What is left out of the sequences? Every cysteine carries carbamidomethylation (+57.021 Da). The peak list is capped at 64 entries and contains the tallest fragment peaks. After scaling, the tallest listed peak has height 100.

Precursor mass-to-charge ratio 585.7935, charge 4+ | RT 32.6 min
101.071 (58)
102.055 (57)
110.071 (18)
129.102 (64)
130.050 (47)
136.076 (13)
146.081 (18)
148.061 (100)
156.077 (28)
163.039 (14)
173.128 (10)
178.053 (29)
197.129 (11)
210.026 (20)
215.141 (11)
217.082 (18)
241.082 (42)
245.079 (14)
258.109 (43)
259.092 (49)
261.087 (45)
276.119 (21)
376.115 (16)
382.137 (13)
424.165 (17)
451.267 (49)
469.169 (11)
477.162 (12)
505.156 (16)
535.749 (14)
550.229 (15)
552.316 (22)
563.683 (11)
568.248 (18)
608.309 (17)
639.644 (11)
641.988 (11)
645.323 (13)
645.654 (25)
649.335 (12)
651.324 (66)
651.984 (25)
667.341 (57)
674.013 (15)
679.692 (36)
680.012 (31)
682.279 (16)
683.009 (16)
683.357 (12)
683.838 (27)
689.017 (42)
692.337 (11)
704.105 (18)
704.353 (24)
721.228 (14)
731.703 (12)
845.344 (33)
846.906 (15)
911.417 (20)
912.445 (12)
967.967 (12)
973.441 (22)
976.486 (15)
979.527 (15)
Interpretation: DEHSVNYKPPAQKSIQEIQE - almost certain
Bonds covered: 11 of 19 | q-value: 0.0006 | From protein: Rho GDP-dissociation inhibitor 1 (ARHGDIA, P52565) | Protein's organism: Homo sapiens | Measured neutral mass: 2339.145 Da | Order not fixed by the main ion series: D1-E2, V5-N6, P10-Q16
Matched peaks:
148.061 y1
276.119 y2
245.079 b2
382.137 b3
469.169 b4
682.279 b6
845.344 b7
973.441 b8
535.749 b9(2+)
608.309 b16(3+)
976.486 b17(2+)
651.324 b17(3+)
689.017 b18(3+)
731.703 b19(3+)
130.050 y1-H2O
258.109 y2-H2O
259.092 y2-NH3
550.229 b5-H2O
967.967 b17-NH3(2+)
217.082 a2
101.071 imm Q
102.055 imm E
110.071 imm H
136.076 imm Y

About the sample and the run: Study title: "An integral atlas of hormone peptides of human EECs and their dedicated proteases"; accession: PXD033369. Sample organism: Homo sapiens. The peptides went into the measurement without being digested by a protease. Measured on Orbitrap Exploris 480.